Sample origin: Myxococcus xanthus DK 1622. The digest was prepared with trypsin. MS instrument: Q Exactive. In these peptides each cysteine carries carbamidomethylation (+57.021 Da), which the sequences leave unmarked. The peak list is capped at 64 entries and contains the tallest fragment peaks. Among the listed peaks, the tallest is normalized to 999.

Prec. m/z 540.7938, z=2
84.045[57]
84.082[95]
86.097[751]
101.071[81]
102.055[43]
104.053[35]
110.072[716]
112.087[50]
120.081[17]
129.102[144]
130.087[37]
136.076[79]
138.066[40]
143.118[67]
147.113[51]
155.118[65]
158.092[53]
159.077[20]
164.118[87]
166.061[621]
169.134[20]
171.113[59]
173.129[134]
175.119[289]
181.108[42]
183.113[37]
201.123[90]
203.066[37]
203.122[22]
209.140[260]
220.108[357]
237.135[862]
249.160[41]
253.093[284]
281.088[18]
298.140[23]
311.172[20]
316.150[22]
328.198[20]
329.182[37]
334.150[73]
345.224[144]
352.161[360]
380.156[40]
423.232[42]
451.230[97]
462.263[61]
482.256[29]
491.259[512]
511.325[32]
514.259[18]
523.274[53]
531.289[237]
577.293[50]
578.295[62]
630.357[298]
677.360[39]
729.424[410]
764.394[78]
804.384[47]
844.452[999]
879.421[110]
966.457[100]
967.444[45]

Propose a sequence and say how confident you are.
VHDVVGEGIR
Confidence: confident
Alternative assignments: none found

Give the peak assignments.
84.045 -> imm E-H2O, 86.097 -> imm L/I, 102.055 -> imm E, 110.072 -> imm H, 112.087 -> imm R-NH3, 143.118 -> internal-GI-CO, 158.092 -> y1-NH3, 171.113 -> internal-GI, 175.119 -> y1, 209.140 -> a2, 237.135 -> b2, 253.093 -> internal-HD, 328.198 -> y3-NH3, 334.150 -> b3-H2O, 345.224 -> y3, 352.161 -> b3, 423.232 -> a4, 451.230 -> b4, 482.256 -> y9-H2O++, 491.259 -> y9++, 514.259 -> y5-NH3, 531.289 -> y5, 630.357 -> y6, 729.424 -> y7, 844.452 -> y8

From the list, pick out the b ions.
b2, b3 and b4.

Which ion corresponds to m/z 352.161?
That's b3 at m/z 352.161, in other words the first 3 residues (VHD), charge 1+.